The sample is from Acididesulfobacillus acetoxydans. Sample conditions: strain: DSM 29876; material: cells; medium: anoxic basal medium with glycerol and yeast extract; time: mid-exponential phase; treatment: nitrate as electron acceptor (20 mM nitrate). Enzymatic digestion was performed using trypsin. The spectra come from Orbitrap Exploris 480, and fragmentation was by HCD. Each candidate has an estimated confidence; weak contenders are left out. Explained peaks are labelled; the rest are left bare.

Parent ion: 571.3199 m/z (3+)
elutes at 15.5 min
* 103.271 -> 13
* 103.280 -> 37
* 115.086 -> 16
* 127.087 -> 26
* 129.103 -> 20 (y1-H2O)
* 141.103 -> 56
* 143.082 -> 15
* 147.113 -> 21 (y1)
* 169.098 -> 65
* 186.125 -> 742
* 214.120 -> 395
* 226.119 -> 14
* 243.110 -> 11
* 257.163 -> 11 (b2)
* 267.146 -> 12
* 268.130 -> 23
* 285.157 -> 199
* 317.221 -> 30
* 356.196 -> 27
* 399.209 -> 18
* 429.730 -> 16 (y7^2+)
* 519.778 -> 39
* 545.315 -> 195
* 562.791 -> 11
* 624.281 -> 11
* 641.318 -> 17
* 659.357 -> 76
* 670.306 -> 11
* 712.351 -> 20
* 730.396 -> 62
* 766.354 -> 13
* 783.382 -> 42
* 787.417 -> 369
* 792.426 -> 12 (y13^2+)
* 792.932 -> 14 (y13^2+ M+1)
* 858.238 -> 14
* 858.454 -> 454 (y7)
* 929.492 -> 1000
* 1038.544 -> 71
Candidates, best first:
1. KQEKKPDNEKKPDK (very likely, 90%)
Modified residues: none
Molecular formula: C73H126N22O25
Error: +6.7 ppm
Share of listed intensity explained: 13%
Bonds covered: 4 of 13
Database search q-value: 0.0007
Protein: Archaeal/vacuolar-type H+-ATPase subunit H (DEACI_0853, A0A8S0W506)
Residues: 160-173
Species: Acididesulfobacillus acetoxydans